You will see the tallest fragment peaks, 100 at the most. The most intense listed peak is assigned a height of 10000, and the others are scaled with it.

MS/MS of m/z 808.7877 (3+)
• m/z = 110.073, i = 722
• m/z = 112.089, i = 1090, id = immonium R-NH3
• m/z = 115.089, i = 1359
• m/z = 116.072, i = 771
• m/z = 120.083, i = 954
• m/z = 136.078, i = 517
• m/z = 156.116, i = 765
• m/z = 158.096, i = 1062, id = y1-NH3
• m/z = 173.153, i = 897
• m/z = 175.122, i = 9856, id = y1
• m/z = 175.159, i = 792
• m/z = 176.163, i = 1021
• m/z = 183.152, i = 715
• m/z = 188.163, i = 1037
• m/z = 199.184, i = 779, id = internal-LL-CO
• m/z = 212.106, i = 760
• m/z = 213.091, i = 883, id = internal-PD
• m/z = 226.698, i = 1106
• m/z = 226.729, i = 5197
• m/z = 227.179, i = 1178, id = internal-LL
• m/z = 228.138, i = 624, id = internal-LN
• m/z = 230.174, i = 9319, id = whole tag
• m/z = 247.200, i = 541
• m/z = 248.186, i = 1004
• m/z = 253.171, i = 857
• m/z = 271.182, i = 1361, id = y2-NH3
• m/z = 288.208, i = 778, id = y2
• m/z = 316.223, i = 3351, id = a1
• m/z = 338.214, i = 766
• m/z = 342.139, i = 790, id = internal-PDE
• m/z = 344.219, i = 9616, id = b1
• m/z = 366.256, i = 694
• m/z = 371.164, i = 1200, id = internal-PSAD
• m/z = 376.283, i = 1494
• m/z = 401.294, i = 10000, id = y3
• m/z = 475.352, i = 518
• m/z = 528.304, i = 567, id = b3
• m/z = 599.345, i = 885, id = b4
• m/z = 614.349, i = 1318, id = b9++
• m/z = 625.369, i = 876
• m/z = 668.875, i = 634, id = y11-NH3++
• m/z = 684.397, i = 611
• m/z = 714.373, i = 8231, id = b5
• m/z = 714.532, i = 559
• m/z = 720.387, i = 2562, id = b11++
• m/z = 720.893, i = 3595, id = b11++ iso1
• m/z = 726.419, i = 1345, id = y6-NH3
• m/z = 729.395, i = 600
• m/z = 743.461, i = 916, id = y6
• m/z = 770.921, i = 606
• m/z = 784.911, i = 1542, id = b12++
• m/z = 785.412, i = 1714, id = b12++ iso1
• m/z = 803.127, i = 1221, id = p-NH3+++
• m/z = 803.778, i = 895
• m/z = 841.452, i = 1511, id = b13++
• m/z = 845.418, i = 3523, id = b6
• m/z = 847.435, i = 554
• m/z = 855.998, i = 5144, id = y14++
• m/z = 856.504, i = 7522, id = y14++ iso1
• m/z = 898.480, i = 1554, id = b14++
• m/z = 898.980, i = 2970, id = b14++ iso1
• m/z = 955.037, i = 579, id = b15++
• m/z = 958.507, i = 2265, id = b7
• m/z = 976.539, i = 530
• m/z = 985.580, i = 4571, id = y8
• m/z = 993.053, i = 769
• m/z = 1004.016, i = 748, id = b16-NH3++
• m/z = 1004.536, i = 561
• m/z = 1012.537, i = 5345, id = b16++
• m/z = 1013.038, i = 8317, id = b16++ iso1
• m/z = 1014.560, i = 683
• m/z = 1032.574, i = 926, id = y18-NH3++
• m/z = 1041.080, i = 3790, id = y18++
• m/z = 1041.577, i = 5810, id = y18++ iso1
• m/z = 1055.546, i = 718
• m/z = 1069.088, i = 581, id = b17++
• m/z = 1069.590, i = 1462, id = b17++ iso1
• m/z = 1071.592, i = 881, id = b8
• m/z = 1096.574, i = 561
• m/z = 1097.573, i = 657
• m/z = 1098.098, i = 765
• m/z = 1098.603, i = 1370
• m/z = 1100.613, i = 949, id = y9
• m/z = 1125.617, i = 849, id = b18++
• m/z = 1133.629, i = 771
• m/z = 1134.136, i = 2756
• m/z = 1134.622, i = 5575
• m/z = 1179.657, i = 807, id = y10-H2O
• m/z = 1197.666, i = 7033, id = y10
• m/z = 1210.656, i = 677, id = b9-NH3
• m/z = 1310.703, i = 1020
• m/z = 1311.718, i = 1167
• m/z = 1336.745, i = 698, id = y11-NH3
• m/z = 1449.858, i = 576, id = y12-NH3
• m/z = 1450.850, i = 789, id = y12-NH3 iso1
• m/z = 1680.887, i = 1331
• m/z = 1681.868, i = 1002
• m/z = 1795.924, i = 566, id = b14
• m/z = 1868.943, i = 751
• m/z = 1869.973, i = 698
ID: (+229.16)-NPSADMLLRPDELNLDLIR 99%
Precursor error: +15.1 ppm; Explained intensity: 75%; From protein: Probable fructokinase-1 (At2g31390, Q9SID0); Residues: 114-132; Observed mass: 2423.341 Da; Order not shown by the fragments: P2-S3

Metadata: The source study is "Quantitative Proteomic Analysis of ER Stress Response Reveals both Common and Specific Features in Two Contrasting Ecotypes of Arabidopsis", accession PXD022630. In terms of species, the sample is from Arabidopsis thaliana. Recorded for this sample: material: whole seedlings. The protease used was trypsin. MS instrument: Q Exactive | fragmentation: HCD.